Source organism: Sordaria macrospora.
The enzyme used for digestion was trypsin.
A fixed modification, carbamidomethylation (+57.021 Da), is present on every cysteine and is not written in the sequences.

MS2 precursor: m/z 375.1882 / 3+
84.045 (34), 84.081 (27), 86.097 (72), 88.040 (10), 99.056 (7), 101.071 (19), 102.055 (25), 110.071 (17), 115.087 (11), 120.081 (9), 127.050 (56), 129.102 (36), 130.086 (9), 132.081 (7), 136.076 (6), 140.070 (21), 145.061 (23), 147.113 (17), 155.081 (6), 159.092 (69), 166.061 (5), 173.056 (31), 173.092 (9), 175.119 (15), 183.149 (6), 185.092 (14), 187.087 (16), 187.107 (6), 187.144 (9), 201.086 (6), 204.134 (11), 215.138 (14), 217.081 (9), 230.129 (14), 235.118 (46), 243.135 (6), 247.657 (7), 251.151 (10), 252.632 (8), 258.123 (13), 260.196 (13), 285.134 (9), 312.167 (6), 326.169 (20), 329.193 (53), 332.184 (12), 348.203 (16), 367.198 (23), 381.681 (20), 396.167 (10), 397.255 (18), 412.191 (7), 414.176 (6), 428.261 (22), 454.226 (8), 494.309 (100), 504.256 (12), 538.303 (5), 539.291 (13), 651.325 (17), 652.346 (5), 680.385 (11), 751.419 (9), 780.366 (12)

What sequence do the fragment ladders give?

Taking the precursor at m/z 375.1882 with its charge of 3+, we get a neutral mass of 1122.543 Da.

y ladder from the C-terminus, baseline water + proton = 19.018:
y1 147.113: +128.095 = K
y2 260.196: +113.083 = L/I
y3 397.255: +137.059 = H
y4 494.309: +97.054 = P
y5 680.385: +186.076 = W
y6 751.419: +71.034 = A
The whole peptide (MH+) lies 372.13 above the last y ion, matching a gap, left open

These singly charged ions give only part of the sequence: [372.13]AWPHLK. Leu and Ile weigh the same, so both are written L.

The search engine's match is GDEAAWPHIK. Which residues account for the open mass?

372.13: GDEA, 372.128 by calculation
Total: 1122.546 Da calculated, 1122.543 Da from the precursor.

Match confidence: very high
Interpreted peaks:
147.113,y(1)
260.196,y(2)
397.255,y(3)
494.309,y(4)
247.657,y(4)²⁺
680.385,y(5)
751.419,y(6)
173.056,b(2)
129.102,y(1)-H2O
130.086,y(1)-NH3
332.184,y(5)-NH3²⁺
145.061,a(2)
348.203,internal-PHI
84.045,E-H2O immonium
84.081,K-NH3 immonium
86.097,L/I immonium
88.040,D immonium
102.055,E immonium
110.071,H immonium
159.092,W immonium